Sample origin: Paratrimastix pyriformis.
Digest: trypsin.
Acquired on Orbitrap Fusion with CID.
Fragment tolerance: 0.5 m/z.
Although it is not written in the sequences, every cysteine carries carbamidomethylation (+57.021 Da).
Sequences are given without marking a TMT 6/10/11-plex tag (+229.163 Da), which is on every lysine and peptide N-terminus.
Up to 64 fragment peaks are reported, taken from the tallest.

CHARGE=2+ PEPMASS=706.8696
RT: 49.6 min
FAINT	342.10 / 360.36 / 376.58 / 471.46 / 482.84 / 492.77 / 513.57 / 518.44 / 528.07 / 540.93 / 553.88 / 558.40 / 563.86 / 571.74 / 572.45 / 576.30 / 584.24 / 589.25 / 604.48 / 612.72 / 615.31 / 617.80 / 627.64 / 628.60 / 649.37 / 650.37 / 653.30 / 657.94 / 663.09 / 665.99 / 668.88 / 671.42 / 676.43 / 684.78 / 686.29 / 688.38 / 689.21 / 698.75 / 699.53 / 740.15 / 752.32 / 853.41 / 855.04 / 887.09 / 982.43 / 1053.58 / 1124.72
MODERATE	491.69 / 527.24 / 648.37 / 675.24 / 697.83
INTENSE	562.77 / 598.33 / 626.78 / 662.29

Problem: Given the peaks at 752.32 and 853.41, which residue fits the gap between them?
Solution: The interval measures 101.09 and matches threonine (T), residue mass 101.05.

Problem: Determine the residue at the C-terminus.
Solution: Alanine, written A.

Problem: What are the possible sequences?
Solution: TNIGHTEAAAGAA [0.99]

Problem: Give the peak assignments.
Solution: 491.69 (b7++), 527.24 (b8++), 558.40 (b3), 562.77 (b9++), 598.33 (b4-NH3 or b10++), 626.78 (b11++), 662.29 (b12++), 697.83 (p-H2O++), 752.32 (b5), 853.41 (b6), 982.43 (b7), 1053.58 (b8), 1124.72 (b9)

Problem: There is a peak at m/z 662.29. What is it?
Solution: Peak at m/z 662.29, assigned b12++: the first 12 residues (TNIGHTEAAAGA), charge 2+.

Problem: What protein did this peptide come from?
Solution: Narbonolide/10-deoxymethynolide synthase PikA1 (PAPYR_8948, A0ABQ8U9J5), residues 9622 to 9634.

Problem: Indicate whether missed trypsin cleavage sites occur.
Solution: None were missed.